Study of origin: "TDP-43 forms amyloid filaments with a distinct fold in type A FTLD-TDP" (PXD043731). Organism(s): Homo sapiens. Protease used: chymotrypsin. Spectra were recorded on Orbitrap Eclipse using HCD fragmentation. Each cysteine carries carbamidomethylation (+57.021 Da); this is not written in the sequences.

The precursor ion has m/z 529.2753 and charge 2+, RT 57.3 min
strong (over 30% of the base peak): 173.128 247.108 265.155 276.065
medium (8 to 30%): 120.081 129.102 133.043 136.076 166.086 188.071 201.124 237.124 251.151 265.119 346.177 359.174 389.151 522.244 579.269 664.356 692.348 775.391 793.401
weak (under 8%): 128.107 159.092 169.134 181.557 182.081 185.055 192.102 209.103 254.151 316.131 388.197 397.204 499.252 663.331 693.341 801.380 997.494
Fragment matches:
265.155: y2
775.391: b9-H2O
579.269: b7
166.086: y1
793.401: b9
522.244: b6
692.348: b8
664.356: y6
120.081: immonium F
397.204: b9++
388.197: b9-H2O++
209.103: b2
Match: HAAGGQGLTVF
Estimated confidence: very high
Modifications: none | Elemental formula: C47H72N14O14 | Calculated mass: 1056.5352 Da | Mass error: +0.8 ppm | Matched intensity: 29% | Source protein: Tyrosine-protein kinase Fyn (FYN, P06241) | Residues: 54-64 | Protein's organism: Homo sapiens | Measured neutral mass: 1056.536 Da | Residues the ladder does not order: H1-A2, A3-G5